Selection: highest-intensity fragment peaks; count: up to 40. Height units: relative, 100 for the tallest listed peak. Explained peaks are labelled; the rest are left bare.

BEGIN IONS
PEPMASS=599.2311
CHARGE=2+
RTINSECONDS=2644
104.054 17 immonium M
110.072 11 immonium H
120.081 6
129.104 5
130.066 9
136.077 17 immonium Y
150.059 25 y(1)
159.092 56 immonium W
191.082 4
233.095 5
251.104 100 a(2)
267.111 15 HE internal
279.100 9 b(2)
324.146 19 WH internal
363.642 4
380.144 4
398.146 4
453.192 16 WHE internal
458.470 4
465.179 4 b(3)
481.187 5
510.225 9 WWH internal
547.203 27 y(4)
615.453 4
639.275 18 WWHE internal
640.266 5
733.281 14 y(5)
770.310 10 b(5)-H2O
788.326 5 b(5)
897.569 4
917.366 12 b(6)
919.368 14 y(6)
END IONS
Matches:
  DYWWHEMM [0.99]
Precursor error: +4.8 ppm | Matched intensity: 86% | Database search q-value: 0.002 | Observed mass: 1196.448 Da | Residues the ladder does not order: D1-Y2

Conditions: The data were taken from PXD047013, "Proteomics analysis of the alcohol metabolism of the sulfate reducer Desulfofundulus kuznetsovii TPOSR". Species of origin: Desulfofundulus sp. TPOSR. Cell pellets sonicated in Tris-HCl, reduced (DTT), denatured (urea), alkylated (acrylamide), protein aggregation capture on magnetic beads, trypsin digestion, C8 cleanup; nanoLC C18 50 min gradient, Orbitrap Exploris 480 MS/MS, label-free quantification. The sample: strain: TPOSR (DSM 110707); genome: GCF_011393055.1; material: cells; treatment: methanol (20 mM) as electron donor; time: mid-exponential phase. The digest was prepared with trypsin. Instrument and fragmentation method: Orbitrap Exploris 480, HCD.